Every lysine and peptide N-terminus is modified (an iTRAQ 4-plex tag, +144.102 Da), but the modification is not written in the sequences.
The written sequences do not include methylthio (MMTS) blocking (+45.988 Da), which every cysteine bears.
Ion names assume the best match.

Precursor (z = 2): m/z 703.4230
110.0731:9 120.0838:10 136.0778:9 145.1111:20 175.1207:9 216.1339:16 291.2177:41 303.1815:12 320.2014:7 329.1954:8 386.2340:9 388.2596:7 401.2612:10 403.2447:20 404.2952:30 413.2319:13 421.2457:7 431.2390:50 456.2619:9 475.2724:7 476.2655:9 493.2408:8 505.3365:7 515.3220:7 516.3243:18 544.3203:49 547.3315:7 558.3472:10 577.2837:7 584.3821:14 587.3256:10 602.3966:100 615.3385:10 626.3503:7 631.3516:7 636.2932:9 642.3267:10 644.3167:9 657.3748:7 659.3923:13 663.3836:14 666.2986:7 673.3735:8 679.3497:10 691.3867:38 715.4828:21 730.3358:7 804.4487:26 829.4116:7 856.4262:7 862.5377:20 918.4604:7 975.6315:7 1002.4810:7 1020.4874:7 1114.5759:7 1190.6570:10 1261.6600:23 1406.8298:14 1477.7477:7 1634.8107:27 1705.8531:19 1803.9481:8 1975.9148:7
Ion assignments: y(1) at 291.2177 | b(2) at 303.1815 | a(3) at 403.2447 | y(2) at 404.2952 | b(3)-H2O at 413.2319 | b(3) at 431.2390 | a(4) at 516.3243 | b(4) at 544.3203 | y(4)-H2O at 584.3821 | y(4) at 602.3966 | b(5)-H2O at 673.3735 | b(5) at 691.3867 | y(5) at 715.4828 | y(6) at 862.5377 | y(7) at 975.6315
First choice: ASQIFIPTLK - 0.99
Formula: C61[13C]6H112N14[15N]2O16; Calculated monoisotopic mass: 1404.8584 Da; Share of listed intensity explained: 47%; Bonds covered: 7 of 9; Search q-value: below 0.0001; Protein match: Proline--tRNA ligase (proS, B5EKH7); Protein's organism: Acidithiobacillus ferrooxidans; Neutral mass: 1404.831 Da; Residues the ladder does not order: A1-S2, P7-T8

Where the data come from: The origin of the sample is Acidithiobacillus ferrooxidans ATCC 53993. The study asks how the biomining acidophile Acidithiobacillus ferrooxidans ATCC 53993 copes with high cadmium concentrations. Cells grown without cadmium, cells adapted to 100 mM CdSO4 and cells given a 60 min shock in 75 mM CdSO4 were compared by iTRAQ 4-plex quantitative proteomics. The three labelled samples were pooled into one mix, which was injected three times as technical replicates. Conditions of this sample: strain: ATCC 53993; material: cells; itraq mix: control (114), adapted to 100 mM CdSO4 (115), 60 min shock in 75 mM CdSO4 (116). Enzymatic digestion was performed using trypsin. For these measurements the instrument was TripleTOF 5600.